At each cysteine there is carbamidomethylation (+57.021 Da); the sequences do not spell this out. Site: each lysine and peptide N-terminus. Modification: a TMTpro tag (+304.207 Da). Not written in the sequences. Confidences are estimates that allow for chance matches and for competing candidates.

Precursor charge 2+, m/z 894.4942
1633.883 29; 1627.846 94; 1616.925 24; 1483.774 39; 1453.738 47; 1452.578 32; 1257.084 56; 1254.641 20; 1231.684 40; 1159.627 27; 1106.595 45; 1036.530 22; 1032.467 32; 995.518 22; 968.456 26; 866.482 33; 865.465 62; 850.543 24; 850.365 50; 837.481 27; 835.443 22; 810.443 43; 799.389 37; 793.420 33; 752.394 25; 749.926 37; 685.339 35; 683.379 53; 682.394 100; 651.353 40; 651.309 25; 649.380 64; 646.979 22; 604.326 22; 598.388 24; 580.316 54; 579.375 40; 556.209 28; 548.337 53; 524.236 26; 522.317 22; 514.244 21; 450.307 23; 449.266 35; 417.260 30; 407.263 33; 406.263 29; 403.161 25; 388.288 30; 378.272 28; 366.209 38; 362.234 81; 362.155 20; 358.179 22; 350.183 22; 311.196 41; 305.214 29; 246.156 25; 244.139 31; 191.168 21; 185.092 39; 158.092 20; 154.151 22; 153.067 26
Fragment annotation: y3+ at 682.394 | b1+ at 362.234 | b4+ at 649.380 | b6+ at 865.465 | b3+ at 548.337 | b8+ at 1106.595 | y4+ at 810.443 | b2+ at 449.266 | y4-NH3+ at 793.420 | intact tag at 305.214 | b9-H2O+ at 1159.627
Likeliest peptide: GSVTESLQACK
Reliability: favoured
Alternative assignments: GSVTESIQACK [outside chance]
The I/L forms fit the peaks equally well.
Observed mass: 1786.974 Da

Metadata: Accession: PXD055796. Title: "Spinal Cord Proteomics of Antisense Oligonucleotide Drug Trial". Origin (species): Homo sapiens. Experimental condition: run type: fraction series; material: spinal cord tissue; extract: high-pH reversed-phase peptide fraction; fraction: 86. Digestion protease: trypsin. Measured on Orbitrap Astral (HCD).